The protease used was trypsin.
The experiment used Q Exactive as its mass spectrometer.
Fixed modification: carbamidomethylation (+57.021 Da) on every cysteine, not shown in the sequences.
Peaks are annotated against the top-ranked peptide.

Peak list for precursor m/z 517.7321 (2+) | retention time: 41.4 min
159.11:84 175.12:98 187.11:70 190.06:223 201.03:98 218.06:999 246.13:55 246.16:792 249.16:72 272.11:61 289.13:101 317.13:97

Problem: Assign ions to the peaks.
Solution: {"y1 +R": 175.12, "y2 +A": 246.16, "b2 +CG": 218.06, "b3 +V": 317.13, "a2": 190.06, "a3": 289.13}

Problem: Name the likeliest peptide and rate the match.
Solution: CGVDELDAR (confident)

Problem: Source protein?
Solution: Chitin-binding type-1 domain-containing protein (THAPS_12594, B5YLV4, Thalassiosira pseudonana), residues 741 to 749.

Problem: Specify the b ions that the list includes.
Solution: b2 and b3.

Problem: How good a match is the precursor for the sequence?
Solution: -0.2 ppm, based on a calculated m/z of 517.7322.

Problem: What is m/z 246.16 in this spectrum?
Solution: The peak at m/z 246.16 is assigned to y2, which represents the last 2 residues (AR), charge 1+.